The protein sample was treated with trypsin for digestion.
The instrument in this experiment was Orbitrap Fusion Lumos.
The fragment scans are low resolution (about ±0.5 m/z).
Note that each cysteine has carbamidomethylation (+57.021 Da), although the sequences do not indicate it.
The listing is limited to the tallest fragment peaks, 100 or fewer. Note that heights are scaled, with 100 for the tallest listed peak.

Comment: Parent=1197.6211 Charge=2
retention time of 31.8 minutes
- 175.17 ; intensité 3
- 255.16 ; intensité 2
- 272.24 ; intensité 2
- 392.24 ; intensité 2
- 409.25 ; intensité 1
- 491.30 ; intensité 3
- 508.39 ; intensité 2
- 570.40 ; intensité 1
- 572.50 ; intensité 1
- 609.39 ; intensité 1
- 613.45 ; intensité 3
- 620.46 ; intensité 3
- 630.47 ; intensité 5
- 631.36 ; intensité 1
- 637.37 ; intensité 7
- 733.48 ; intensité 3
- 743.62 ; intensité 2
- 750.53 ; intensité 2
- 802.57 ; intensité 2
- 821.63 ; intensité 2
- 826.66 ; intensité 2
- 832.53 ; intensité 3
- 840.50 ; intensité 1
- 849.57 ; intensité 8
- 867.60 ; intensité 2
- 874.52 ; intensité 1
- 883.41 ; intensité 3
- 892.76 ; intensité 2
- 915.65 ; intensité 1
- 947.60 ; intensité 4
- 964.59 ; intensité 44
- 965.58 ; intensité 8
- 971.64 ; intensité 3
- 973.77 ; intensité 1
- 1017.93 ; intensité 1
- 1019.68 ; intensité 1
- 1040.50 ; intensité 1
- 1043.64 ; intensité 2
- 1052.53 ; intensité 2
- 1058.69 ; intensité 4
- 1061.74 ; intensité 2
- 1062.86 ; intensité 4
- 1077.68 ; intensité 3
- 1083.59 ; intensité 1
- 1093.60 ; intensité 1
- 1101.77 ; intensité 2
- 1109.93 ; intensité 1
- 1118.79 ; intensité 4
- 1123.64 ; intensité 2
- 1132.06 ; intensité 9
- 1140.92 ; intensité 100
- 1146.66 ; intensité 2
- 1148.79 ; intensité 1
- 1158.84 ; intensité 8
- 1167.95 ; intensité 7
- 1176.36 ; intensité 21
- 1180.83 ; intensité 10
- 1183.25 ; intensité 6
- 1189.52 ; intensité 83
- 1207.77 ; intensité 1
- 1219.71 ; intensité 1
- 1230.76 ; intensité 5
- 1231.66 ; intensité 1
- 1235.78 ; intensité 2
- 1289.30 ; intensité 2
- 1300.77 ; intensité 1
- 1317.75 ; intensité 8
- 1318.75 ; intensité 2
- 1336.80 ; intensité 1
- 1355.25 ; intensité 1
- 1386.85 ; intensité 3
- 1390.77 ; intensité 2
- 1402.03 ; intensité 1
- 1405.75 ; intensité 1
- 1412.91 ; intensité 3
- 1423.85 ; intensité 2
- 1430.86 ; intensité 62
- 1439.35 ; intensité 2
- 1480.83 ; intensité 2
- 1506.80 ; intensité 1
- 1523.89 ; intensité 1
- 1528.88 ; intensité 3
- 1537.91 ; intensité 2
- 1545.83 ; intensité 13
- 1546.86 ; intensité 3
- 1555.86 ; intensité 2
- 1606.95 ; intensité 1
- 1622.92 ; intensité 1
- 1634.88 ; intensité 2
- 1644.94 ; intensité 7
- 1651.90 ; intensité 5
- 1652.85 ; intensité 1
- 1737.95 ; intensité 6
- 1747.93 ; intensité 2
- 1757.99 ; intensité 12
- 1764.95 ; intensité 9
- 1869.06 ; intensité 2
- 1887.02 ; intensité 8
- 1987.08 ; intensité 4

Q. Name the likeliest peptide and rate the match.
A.
#1 DRHVELVDLSATSGGNLPTASVR (prob. 99%)

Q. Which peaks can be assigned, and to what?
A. [(1189.52, "parent-NH3²⁺"), (1430.86, "y15"), (964.59, "b8"), (1545.83, "y16"), (1757.99, "y18"), (1764.95, "b17"), (1317.75, "y14"), (965.58, "b8 iso1"), (849.57, "b7"), (1887.02, "y19"), (637.37, "b5"), (1644.94, "y17"), (630.47, "y6"), (1651.90, "b16"), (1230.76, "y13"), (947.60, "b8-NH3"), (1058.69, "y11"), (1528.88, "y16-NH3"), (1077.68, "b9"), (613.45, "y6-NH3"), (620.46, "b5-NH3"), (733.48, "b6-NH3"), (832.53, "b7-NH3"), (1412.91, "y15-H2O"), (1546.86, "y16 iso1"), (971.64, "y10"), (491.30, "b4-NH3"), (175.17, "y1"), (1235.78, "b11"), (1146.66, "b10-H2O"), (826.66, "b16²⁺"), (272.24, "b2"), (750.53, "b6"), (255.16, "b2-NH3"), (743.62, "y7"), (1480.83, "b14"), (1336.80, "b12"), (1231.66, "y13 iso1"), (631.36, "y6 iso1"), (1652.85, "b16 iso1")]

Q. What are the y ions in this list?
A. y1, y6, y7, y10, y11, y13, y14, y15, y16, y17, y18 and y19.